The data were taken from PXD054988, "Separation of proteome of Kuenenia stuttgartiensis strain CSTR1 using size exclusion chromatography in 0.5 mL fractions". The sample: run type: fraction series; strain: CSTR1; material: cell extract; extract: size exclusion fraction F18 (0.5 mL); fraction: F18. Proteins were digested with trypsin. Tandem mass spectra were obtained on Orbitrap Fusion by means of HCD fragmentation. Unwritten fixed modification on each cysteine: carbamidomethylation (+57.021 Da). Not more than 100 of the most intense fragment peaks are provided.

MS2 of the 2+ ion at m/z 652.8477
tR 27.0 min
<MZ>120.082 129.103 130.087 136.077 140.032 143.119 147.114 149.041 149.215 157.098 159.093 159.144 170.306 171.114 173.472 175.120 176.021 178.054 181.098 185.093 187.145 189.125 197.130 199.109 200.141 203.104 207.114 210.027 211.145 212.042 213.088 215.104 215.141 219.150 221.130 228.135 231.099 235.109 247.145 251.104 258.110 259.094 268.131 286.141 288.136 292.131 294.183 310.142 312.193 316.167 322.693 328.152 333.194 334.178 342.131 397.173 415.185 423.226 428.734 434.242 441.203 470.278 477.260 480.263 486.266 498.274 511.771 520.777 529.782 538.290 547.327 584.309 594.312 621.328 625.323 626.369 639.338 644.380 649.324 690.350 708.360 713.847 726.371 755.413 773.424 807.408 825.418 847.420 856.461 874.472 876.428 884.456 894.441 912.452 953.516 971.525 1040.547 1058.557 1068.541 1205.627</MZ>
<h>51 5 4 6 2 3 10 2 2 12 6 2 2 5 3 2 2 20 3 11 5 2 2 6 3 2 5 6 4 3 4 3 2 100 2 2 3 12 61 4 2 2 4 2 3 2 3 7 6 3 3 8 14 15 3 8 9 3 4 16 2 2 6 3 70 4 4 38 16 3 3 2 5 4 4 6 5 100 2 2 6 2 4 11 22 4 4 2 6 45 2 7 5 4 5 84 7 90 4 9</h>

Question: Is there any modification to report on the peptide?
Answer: No, none.

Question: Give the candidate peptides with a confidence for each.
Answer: VFSPTEPLTWK, probability 99%

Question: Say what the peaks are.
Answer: 147.114 y1; 333.194 y2; 434.242 y3; 547.327 y4; 644.380 y5; 322.693 y5^2+; 773.424 y6; 874.472 y7; 971.525 y8; 486.266 y8^2+; 1058.557 y9; 529.782 y9^2+; 1205.627 y10; 247.145 b2; 334.178 b3; 129.103 y1-18; 130.087 y1-17; 626.369 y5-18; 755.413 y6-18; 856.461 y7-18; 428.734 y7-18^2+; 953.516 y8-18; 477.260 y8-18^2+; 1040.547 y9-18; 520.777 y9-18^2+; 594.312 y10-18^2+; 316.167 b3-18; 219.150 a2; 157.098 int(SP-28); 171.114 int(PT-28); 181.098 int(PT-18); 185.093 int(SP); 187.145 int(LT-28); 197.130 int(LT-18); 199.109 int(PT); 203.104 int(TE-28); 207.114 int(FS-28); 211.145 int(PL); 213.088 int(TE-18); 215.141 int(LT); 231.099 int(TE); 235.109 int(FS); 268.131 int(SPT-18); 286.141 int(SPT); 288.136 int(TW); 294.183 int(PLT-18); 310.142 int(PTE-18); 312.193 int(PLT); 328.152 int(PTE); 415.185 int(SPTE); 498.274 int(PLTW); 538.290 int(PTEPL); 639.338 int(PTEPLT); 120.082 imm. F; 159.093 imm. W

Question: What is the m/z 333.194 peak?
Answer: The signal at m/z 333.194 is annotated y2: the last 2 residues (WK), charge 1+.